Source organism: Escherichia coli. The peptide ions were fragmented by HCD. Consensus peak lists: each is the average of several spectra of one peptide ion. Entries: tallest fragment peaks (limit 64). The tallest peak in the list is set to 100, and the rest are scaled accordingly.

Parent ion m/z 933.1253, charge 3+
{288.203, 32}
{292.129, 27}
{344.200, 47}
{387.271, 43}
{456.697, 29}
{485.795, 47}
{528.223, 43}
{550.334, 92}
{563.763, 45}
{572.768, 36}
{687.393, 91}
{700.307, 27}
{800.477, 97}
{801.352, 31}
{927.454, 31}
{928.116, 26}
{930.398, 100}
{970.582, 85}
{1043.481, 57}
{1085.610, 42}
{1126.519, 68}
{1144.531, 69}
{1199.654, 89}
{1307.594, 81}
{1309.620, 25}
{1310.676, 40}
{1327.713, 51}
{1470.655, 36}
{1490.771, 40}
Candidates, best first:
  C[+39.9949]RIDTATELTYYQNDGILHYVIR, 99%
Calculated monoisotopic mass: 2796.3541 Da
Assignments: 288.203 [y2]; 292.129 [internal YQ]; 344.200 [y5^2]; 387.271 [y3]; 456.697 [b8-18^2]; 485.795 [y8^2]; 528.223 [b4]; 550.334 [y4]; 563.763 [b10-18^2]; 572.768 [b10^2]; 687.393 [y5]; 700.307 [b6]; 800.477 [y6]; 801.352 [b7]; 927.454 [precursor-17^3]; 930.398 [b8]; 970.582 [y8]; 1043.481 [b9]; 1085.610 [y9]; 1126.519 [b10-18]; 1144.531 [b10]; 1199.654 [y10]; 1307.594 [b11]; 1310.676 [y11-17]; 1327.713 [y11]; 1470.655 [b12]; 1490.771 [y12]